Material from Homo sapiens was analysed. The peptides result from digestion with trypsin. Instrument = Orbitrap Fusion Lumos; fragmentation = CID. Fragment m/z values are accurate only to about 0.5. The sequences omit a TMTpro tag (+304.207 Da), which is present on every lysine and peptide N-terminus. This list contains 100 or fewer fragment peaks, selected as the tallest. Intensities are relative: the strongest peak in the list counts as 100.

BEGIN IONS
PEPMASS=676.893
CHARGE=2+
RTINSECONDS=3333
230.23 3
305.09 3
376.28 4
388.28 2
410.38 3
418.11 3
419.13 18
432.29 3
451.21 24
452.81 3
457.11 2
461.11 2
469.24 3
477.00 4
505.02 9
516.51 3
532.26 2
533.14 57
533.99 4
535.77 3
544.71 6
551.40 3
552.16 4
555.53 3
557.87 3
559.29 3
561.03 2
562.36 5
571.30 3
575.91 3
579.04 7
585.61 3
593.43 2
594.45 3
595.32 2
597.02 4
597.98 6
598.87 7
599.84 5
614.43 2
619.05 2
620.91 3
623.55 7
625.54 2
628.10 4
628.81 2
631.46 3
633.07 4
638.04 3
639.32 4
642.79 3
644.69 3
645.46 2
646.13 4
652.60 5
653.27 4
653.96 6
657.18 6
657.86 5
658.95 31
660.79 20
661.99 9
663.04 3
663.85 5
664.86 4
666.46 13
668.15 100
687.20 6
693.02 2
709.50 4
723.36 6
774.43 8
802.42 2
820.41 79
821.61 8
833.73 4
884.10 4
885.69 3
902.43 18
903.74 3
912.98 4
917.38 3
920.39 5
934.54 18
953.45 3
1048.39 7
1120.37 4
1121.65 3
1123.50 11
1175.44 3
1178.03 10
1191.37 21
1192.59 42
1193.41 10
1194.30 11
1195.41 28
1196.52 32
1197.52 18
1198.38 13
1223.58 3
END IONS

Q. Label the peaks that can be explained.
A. 668.15 = precursor-H2O(2+), 820.41 = y5, 533.14 = b2, 451.21 = y1, 934.54 = y6, 419.13 = b1, 902.43 = b6, 666.46 = y3, 505.02 = a2, 774.43 = b5, 821.61 = y5 iso1, 723.36 = y4, 687.20 = b4, 533.99 = b2 iso1, 802.42 = y5-H2O

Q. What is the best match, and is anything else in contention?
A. NNPGSQK [secure, 99%]

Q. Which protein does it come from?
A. Phosphorylase b kinase regulatory subunit beta (PHKB, Q93100), residues 422 to 428.

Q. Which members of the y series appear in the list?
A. y1, y3, y4, y5 and y6.

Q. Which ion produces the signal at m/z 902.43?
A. m/z: 902.43 | Ion: b6 | Description: the first 6 residues (NNPGSQ), charge 1+

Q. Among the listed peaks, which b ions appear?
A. b1, b2, b4, b5 and b6.